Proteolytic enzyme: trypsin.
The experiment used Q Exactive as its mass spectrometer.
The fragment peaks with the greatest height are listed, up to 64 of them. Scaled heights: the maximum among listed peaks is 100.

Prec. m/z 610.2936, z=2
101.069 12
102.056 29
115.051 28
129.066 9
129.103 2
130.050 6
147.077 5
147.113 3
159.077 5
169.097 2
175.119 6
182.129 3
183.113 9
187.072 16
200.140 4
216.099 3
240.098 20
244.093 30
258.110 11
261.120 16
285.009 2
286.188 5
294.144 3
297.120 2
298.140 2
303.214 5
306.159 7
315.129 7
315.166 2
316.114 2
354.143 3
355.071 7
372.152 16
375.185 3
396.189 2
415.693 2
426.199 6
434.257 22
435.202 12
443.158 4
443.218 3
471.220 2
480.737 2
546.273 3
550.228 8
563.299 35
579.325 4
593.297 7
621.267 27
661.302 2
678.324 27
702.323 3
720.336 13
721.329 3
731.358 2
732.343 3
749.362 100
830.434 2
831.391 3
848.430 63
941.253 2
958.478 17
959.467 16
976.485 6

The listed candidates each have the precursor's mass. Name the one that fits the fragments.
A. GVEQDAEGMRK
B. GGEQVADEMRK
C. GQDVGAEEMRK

Final answer: B, GGEQVADEMRK.

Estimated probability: 0.99
Marked peaks: 147.113 is y1, 303.214 is y2, 434.257 is y3, 563.299 is y4, 678.324 is y5, 749.362 is y6, 375.185 is y6^2+, 848.430 is y7, 976.485 is y8, 115.051 is b2, 244.093 is b3, 372.152 is b4, 471.220 is b5, 129.103 is y1-H2O, 286.188 is y2-NH3, 546.273 is y4-NH3, 661.302 is y5-NH3, 731.358 is y6-H2O, 958.478 is y8-H2O, 959.467 is y8-NH3, 354.143 is b4-H2O, 216.099 is a3, 159.077 is int(GE-CO), 187.072 is int(GE), 240.098 is int(EQ-H2O), 258.110 is int(EQ), 297.120 is int(GEQ-H2O), 315.129 is int(GEQ), 316.114 is int(ADE), 102.056 is Imm-E